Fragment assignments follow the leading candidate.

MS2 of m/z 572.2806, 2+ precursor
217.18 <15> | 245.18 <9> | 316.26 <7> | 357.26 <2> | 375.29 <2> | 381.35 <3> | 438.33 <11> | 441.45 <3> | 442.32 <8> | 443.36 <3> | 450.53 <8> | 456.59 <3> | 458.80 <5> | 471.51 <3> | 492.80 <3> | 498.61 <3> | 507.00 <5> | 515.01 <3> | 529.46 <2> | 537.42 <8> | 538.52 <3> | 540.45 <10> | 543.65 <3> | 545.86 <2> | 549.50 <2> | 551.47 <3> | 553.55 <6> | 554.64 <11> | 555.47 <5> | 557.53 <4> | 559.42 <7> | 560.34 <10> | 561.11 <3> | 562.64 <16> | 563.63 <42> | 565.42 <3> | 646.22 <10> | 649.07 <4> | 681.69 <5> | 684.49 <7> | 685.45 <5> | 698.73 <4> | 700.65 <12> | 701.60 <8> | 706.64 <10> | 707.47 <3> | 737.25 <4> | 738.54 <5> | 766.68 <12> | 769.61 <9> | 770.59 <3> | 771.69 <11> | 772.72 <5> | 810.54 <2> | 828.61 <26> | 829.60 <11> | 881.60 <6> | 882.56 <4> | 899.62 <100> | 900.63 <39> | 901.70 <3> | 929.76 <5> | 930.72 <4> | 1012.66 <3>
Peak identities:
381.35: y3
438.33: y4
537.42: y5
684.49: y6
771.69: y7
828.61: y8
899.62: y9
450.53: y9 2+
1012.66: y10
245.18: b2
316.26: b3
706.64: b7
810.54: y8-H2O
881.60: y9-H2O
442.32: b5-H2O
217.18: a2
563.63: p-H2O 2+
443.36: b5-H2O isotope
538.52: y5 isotope
707.47: b7 isotope
772.72: y7 isotope
829.60: y8 isotope
900.63: y9 isotope
Ranked matches:
#1 MIAGSFVGSM(ox)K: 99%
PTMs: oxidation on M10; Theoretical neutral mass: 1142.5464 Da; Precursor error: +0.2 ppm; Matched intensity: 61%; Backbone bonds with an ion: 8 of 10; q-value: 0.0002; Source protein: Enoyl reductase (ER) domain-containing protein (SELMODRAFT_187673, D8TEG6); Location: 294-304; Organism: Selaginella moellendorffii; Observed mass: 1142.547 Da

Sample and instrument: Taxonomy: Selaginella moellendorffii. Sample conditions: run type: fraction series; material: green tissue; extract: native protein extract, size exclusion chromatography; fraction: SEC fraction 23. Cleavage enzyme: trypsin. The mass spectrometer used for acquisition was Orbitrap Fusion Lumos. Fragment masses are of low resolution, good to about 0.5 m/z.